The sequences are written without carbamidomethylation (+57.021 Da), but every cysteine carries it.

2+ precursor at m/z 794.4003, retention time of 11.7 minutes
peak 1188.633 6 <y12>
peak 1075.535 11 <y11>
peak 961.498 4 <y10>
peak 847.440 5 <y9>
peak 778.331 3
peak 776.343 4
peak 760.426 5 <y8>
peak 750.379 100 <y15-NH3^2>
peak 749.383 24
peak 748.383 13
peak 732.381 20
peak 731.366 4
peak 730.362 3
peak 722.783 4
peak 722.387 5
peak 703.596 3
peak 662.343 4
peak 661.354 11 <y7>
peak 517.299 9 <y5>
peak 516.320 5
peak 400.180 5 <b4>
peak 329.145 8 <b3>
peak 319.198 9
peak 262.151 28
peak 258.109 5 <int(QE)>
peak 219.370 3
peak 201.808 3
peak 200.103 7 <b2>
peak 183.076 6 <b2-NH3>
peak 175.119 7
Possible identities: {"AQEAINNSVGSPSSVK": "99%"}
Modified residues: none; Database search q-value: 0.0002; Measured neutral mass: 1586.786 Da

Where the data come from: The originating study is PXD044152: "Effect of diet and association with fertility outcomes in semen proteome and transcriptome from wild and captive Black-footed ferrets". This one is from Mustela nigripes. Experimental condition: material: semen (pooled by diet group); method: C18 nanoLC 60 min, Orbitrap Exploris 480, data-dependent acquisition. Protein cleavage by trypsin.